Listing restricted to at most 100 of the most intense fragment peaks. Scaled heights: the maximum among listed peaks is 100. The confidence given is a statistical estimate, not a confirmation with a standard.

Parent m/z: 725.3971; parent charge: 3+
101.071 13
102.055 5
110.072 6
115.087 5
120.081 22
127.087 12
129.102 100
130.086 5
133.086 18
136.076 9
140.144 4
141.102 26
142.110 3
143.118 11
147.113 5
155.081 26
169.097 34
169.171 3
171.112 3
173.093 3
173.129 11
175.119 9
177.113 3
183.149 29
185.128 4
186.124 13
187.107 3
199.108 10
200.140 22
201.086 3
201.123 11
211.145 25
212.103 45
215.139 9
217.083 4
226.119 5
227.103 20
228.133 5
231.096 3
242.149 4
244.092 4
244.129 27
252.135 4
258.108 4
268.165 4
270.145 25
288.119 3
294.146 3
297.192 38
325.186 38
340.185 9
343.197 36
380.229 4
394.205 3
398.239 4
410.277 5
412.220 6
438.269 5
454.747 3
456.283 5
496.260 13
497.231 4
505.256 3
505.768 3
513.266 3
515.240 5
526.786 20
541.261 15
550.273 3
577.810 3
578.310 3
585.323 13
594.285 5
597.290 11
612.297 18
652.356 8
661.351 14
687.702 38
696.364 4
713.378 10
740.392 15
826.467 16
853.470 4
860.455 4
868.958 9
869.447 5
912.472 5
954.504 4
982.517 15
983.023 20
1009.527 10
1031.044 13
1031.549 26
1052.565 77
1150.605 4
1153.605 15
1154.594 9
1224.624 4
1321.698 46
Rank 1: IPGGLSEAKPATPEIQEIVD[Dehydrated]K (good, 90%)
Modified residues: dehydration on D20
Monoisotopic mass: 2173.1630 Da
Mass error: +3.0 ppm
Explained intensity: 66%
Bond coverage: 15 of 20
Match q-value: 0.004
Organism: Homo sapiens
Peaks accounted for: 101.071 Imm-Q, 102.055 Imm-E, 129.102 y1-H2O, 130.086 y1-NH3, 147.113 y1, 183.149 a2, 211.145 b2, 212.103 int PGG, 226.119 y2-H2O, 227.103 y2-NH3, 228.133 int GGL, 244.129 y2, 252.135 int PAT-H2O, 268.165 b3, 270.145 int PAT, 288.119 int SEA, 297.192 a4, 325.186 b4, 340.185 int PEI, 343.197 y3, 398.239 int KPAT, 410.277 a5, 412.220 int PGGLS, 438.269 b5, 456.283 y4, 526.786 y9^2, 541.261 int PGGLSE, 585.323 y5, 597.290 int PEIQE, 652.356 y12-H2O^2, 661.351 y12^2, 687.702 y20^3, 696.364 y6-NH3, 713.378 y6, 826.467 y7, 853.470 b9, 868.958 y16^2, 982.517 y19^2, 983.023 y19^2+i, 1031.044 y20^2, 1031.549 y20^2+i, 1052.565 y9, 1153.605 y10, 1321.698 y12

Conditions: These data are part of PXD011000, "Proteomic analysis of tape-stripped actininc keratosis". Biological source: Homo sapiens. The study evaluates tape stripping of the stratum corneum as a non-invasive way to profile the skin proteome in actinic keratosis. Tape strips from lesional and normal skin of five patients were analysed by label-free LC-MS/MS, each in two technical replicate injections. The sample: material: skin stratum corneum (tape strip); clinical group: normal skin. Protease for the digest: trypsin. Spectra were acquired by HCD fragmentation; the instrument was Q Exactive.